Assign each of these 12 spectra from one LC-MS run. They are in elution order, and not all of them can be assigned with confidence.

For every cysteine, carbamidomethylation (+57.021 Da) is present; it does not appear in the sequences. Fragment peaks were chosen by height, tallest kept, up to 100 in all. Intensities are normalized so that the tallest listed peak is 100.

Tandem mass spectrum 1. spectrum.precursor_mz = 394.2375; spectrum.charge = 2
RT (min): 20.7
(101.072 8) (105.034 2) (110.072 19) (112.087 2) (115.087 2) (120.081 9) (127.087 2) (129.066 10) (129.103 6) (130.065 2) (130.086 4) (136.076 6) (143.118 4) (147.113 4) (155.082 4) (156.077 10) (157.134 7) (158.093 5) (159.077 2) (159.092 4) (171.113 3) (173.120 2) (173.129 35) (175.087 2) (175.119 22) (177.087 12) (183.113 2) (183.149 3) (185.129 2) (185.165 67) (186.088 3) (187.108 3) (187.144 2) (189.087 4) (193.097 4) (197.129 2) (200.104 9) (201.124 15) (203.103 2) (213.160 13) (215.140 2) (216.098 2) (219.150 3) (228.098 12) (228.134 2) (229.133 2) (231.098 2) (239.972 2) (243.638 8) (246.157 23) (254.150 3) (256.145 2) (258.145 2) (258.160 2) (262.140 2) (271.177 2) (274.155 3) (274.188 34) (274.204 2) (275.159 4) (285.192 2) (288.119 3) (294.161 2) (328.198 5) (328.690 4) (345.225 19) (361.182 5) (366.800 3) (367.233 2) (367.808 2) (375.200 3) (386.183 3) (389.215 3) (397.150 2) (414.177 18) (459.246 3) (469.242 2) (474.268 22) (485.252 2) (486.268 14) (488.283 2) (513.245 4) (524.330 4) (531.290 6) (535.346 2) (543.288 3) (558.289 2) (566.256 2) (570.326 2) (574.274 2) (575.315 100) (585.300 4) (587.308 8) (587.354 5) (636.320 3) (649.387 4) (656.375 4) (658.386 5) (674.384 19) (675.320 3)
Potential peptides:
- LVTEGIR, very likely
Backbone bonds with an ion: 5 of 6
Protein: NADH-quinone oxidoreductase subunit D (nuoD, P9WJH5)
Species: Mycobacterium tuberculosis
Observed mass: 786.460 Da
Fragment ions:
112.09	imm(R-NH3)
158.09	y1-NH3+
175.12	y1+
185.17	a2+
213.16	b2+
271.18	y2-NH3+
288.12	internal TEG
328.20	y3-NH3+
328.69	y6-H2O++
345.23	y3+
474.27	y4+
558.29	y5-NH3+
575.32	y5+
656.38	y6-H2O+
674.38	y6+

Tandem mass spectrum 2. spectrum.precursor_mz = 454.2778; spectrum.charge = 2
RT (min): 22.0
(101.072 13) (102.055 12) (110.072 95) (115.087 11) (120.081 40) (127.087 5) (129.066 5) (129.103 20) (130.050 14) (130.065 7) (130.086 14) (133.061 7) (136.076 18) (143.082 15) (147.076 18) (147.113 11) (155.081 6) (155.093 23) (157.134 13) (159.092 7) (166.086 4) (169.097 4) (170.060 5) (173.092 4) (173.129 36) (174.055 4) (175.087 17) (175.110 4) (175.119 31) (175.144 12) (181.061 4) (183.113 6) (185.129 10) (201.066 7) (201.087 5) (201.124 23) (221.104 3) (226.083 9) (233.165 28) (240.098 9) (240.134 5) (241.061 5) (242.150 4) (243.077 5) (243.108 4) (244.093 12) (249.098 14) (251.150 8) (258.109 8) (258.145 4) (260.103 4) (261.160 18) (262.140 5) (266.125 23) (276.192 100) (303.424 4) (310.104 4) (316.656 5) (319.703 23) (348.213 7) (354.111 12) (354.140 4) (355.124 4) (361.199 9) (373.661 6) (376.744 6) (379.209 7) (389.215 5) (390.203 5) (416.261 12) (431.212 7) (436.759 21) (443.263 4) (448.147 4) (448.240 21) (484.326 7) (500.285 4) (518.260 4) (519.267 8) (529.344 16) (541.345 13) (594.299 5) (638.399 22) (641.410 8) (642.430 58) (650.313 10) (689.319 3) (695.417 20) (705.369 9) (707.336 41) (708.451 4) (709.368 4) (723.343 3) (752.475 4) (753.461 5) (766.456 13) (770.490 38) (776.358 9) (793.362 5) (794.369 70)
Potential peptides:
- HQLIGIAR, very likely
Backbone bonds with an ion: 5 of 7
Protein: Probable transcriptional regulatory protein (Probably TetR-family) (Rv1019, P96381)
Species: Mycobacterium tuberculosis
Observed mass: 906.541 Da
Fragment ions:
101.07	imm(Q)
110.07	imm(H)
175.12	y1+
242.15	internal GIA
249.10	b2-NH3+
266.13	b2+
361.20	b3-H2O+
379.21	b3+
416.26	y4+
529.34	y5+
642.43	y6+
753.46	y7-NH3+
770.49	y7+
Likely interfering peptide: AAAGPGPLVR (2+), giving b2+ 143.08, y4+ 484.33, y5+ 541.35, y6+ 638.40, y7+ 695.42, y8+ 766.46

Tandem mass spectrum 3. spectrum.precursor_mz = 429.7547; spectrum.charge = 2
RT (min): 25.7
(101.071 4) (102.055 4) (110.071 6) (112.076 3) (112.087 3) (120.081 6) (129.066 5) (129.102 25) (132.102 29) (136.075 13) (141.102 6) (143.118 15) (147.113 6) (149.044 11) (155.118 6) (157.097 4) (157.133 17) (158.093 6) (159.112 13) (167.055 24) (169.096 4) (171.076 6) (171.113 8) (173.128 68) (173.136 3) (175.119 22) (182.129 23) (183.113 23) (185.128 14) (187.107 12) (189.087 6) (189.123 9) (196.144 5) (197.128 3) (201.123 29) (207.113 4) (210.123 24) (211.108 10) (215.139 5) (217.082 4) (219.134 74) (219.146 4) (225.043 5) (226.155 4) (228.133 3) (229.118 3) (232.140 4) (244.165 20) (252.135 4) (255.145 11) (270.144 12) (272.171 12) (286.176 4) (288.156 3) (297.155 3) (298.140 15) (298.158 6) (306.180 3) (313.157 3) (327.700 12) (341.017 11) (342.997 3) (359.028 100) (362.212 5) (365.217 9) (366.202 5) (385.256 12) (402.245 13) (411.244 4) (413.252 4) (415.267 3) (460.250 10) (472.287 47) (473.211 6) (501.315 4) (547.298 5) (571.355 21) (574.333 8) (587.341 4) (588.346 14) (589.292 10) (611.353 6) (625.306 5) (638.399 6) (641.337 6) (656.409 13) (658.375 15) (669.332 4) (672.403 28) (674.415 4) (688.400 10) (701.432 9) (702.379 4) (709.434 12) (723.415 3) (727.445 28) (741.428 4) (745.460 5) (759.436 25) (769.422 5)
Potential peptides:
- SLSVLSPR, likely
Observed mass: 857.495 Da
Fragment ions:
112.09	imm(R-NH3)
158.09	y1-NH3+
173.13	a2+
175.12	y1+
183.11	b2-H2O+
201.12	b2+
228.13	y4-NH3++
255.15	y2-NH3+
270.14	b3-H2O+
272.17	y2+
288.16	b3+
472.29	y4+
571.36	y5+
587.34	b6+
Likely interfering peptide: TDEDKLSVGLGR (3+), giving b2+ 217.08, y2+ 232.14, y4+ 402.25, y5+ 501.32, y6+ 588.35, y7+ 701.43

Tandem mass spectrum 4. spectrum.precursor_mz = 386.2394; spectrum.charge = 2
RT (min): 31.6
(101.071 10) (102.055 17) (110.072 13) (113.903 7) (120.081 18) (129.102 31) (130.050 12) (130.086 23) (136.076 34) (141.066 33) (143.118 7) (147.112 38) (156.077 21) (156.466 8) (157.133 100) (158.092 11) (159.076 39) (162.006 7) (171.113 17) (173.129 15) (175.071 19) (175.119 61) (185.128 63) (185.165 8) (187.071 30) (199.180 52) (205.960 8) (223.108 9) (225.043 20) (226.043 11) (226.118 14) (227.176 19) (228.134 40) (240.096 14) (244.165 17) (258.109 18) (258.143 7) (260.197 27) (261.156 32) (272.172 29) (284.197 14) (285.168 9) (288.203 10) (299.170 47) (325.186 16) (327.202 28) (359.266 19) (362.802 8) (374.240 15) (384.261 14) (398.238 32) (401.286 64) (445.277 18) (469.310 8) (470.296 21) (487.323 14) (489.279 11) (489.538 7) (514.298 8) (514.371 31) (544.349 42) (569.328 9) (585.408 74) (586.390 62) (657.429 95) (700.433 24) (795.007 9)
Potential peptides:
- ADAILIR, toss-up
- ADAILLR, long shot
- ADALIIR, long shot
Observed mass: 770.464 Da
Fragment ions, taking the likeliest candidate:
158.09	y1-NH3+
159.08	a2+
175.12	y1+
187.07	b2+
240.10	b3-H2O+
258.11	b3+
288.20	y2+
384.26	y3-NH3+
401.29	y3+
514.37	y4+
585.41	y5+
700.43	y6+

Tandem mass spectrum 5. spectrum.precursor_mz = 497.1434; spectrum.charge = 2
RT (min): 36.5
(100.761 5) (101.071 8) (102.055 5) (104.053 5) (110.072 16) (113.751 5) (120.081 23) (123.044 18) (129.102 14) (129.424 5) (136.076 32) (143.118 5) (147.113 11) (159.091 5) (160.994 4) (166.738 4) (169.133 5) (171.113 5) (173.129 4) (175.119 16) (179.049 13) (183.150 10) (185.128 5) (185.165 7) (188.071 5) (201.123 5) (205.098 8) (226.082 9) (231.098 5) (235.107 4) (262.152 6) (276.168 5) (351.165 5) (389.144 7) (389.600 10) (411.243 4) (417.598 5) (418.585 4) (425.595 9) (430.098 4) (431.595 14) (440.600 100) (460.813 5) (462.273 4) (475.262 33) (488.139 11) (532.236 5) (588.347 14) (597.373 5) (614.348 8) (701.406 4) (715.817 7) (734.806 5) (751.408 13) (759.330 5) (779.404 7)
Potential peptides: unidentified
Observed mass: 992.272 Da

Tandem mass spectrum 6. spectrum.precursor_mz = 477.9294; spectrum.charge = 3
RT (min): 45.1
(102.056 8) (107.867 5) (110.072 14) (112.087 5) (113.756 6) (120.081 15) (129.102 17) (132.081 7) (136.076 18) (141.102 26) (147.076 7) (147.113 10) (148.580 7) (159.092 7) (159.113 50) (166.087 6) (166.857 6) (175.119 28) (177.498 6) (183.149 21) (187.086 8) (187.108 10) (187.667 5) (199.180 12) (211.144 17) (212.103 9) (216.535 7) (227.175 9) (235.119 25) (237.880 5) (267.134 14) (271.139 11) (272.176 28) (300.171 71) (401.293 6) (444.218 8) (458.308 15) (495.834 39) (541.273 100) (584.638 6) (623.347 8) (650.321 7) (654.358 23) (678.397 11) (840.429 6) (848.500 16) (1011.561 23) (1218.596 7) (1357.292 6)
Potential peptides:
- SVPHYGIGYGLLR, very likely
Backbone bonds with an ion: 7 of 12
Protein: Phenolphthiocerol/phthiocerol polyketide synthase subunit E (ppsE, P9WQE1)
Species: Mycobacterium tuberculosis
Observed mass: 1430.766 Da
Fragment ions:
110.07	imm(H)
112.09	imm(R-NH3)
136.08	imm(Y)
159.11	a2+
175.12	y1+
187.11	b2+
401.29	y3+
458.31	y4+
623.35	y11++
678.40	y6+
848.50	y8+
1011.56	y9+

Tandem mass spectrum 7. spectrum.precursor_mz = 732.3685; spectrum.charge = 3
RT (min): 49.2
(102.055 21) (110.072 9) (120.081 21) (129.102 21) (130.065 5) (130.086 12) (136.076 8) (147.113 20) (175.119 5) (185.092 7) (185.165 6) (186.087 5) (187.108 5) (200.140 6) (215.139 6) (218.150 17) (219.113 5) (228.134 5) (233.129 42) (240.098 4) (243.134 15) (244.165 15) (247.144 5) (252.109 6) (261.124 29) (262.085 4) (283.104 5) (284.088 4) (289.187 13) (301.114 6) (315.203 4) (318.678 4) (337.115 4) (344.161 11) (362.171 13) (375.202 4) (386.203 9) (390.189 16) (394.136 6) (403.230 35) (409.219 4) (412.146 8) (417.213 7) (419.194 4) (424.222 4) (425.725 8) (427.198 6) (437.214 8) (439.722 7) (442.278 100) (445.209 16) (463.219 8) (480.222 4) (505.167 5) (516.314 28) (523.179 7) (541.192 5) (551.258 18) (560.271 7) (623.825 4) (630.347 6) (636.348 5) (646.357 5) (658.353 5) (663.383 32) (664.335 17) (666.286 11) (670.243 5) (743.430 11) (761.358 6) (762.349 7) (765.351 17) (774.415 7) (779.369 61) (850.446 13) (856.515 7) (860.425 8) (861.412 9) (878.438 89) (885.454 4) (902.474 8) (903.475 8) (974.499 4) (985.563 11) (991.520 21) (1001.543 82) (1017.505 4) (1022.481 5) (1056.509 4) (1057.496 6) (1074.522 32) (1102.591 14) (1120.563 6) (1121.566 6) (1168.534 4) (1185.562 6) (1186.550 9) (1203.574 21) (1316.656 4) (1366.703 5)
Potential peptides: unknown
Observed mass: 2194.084 Da

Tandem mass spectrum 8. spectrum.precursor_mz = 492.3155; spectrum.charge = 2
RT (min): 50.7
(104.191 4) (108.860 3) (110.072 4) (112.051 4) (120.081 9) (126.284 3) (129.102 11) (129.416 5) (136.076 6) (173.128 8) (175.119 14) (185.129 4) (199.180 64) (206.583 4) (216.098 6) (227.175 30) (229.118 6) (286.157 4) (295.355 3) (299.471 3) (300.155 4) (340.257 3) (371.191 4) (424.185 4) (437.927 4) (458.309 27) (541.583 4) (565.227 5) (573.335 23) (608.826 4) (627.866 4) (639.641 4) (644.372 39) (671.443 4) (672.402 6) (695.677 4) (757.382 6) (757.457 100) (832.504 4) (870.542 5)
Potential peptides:
- LILADAIVR, near certain
Backbone bonds with an ion: 6 of 8
Protein: Probable cytosol aminopeptidase (pepA, P9WHT3)
Species: Mycobacterium tuberculosis
Observed mass: 982.616 Da
Fragment ions:
175.12	y1+
185.13	internal LA
199.18	a2+
227.18	b2+
300.16	internal LAD
340.26	b3+
371.19	internal LADA
458.31	y4+
573.34	y5+
644.37	y6+
757.46	y7+
870.54	y8+

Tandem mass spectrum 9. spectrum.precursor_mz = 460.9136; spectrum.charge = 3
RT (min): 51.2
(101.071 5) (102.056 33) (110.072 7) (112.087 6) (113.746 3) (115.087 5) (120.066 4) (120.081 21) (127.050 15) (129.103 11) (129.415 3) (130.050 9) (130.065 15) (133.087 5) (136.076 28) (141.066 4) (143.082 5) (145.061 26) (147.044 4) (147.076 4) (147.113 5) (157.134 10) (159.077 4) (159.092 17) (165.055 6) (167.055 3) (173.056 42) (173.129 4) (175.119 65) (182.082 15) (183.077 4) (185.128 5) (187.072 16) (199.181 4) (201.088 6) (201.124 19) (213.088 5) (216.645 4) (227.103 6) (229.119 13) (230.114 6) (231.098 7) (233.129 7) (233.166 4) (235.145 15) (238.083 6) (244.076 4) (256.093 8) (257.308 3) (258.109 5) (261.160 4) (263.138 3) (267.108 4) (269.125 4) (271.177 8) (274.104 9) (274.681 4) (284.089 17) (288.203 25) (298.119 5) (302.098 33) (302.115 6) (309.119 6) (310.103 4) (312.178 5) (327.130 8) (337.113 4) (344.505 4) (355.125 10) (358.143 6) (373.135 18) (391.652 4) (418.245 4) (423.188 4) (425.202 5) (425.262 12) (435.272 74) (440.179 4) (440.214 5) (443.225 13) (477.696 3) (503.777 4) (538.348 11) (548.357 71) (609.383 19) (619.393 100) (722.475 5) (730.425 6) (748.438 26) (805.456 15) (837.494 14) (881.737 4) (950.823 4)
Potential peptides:
- VEEWDIALLHR, near certain
Backbone bonds with an ion: 7 of 10
Protein: Uncharacterized protein Rv2558 (Rv2558, P9WLA3)
Species: Mycobacterium tuberculosis
Observed mass: 1379.719 Da
Fragment ions:
102.06	imm(E)
110.07	imm(H)
112.09	imm(R-NH3)
159.09	imm(W)
175.12	y1+
201.12	a2+
229.12	b2+
261.16	y4-NH3++
312.18	y2+
425.26	y3+
503.78	y8-NH3++
538.35	y4+
609.38	y5+
837.49	y7+
Likely interfering peptide: DGEALFLR (2+), giving b2+ 173.06, y2+ 288.20, b3+ 302.10, b4+ 373.14, y3+ 435.27, y4+ 548.36, y5+ 619.39, y6+ 748.44, y7+ 805.46

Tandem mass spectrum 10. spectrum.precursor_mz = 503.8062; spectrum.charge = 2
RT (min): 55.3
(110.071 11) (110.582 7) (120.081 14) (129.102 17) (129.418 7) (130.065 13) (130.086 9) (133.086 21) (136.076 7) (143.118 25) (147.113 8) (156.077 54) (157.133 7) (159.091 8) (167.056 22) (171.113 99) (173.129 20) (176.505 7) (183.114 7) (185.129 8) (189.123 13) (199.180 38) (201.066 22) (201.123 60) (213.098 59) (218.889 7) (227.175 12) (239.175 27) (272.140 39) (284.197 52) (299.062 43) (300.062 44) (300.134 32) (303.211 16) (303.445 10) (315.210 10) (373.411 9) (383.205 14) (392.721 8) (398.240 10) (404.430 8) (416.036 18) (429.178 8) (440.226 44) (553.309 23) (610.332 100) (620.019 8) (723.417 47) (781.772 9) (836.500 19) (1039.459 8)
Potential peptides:
- GILFVSSRK, toss-up
Observed mass: 1005.598 Da
Fragment ions:
120.08	imm(F)
129.10	y1-H2O+
130.09	y1-NH3+
143.12	a2+
147.11	y1+
171.11	b2+
284.20	b3+
303.21	y2+
723.42	y6+
836.50	y7+

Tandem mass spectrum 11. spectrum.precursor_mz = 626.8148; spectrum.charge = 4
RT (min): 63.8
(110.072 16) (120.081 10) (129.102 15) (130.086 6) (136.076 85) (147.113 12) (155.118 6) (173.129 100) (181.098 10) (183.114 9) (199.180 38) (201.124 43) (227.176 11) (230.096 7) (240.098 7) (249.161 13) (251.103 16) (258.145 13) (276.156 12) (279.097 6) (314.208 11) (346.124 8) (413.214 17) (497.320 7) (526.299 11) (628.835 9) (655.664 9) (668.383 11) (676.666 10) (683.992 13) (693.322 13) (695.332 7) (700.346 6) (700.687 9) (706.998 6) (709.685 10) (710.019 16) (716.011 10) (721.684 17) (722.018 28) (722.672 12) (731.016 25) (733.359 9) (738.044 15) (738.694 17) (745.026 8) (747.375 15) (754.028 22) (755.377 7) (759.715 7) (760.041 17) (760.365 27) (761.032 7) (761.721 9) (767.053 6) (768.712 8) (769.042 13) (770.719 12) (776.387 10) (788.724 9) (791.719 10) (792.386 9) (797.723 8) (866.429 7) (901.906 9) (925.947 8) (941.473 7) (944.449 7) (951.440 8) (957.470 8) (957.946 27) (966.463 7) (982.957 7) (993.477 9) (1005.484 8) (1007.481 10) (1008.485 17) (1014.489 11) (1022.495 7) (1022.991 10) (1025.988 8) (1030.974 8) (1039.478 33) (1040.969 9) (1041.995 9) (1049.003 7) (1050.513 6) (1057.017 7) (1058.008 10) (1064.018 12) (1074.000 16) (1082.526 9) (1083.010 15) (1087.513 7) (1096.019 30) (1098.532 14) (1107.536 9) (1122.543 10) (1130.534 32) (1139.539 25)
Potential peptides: unidentified
Observed mass: 2503.230 Da

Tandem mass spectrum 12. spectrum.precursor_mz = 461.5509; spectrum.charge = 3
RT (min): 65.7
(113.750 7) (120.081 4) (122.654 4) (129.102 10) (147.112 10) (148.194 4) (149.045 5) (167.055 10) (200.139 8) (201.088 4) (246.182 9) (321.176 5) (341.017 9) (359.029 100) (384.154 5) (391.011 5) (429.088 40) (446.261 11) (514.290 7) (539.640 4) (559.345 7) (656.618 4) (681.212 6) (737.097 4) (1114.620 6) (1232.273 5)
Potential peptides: none found
Observed mass: 1381.631 Da

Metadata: Species listed for the study: Homo sapiens and Mycobacterium tuberculosis H37Rv. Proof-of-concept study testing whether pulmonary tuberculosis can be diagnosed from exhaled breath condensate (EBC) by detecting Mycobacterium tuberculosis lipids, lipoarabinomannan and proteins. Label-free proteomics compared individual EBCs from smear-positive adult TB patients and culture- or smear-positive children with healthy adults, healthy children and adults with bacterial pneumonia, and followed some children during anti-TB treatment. EBC lyophilised; 35 µg protein in 5% SDS, TCEP/chloroacetamide, S-Trap trypsin digestion; nanoLC C18 50 cm, 60 min gradient, Q Exactive HF-X DDA top12 HCD; Mascot search against human and M. tuberculosis H37Rv. The sample: material: exhaled breath condensate; extract: total protein, trypsin digest. For digestion, trypsin was used. Instrument | Q Exactive HF-X.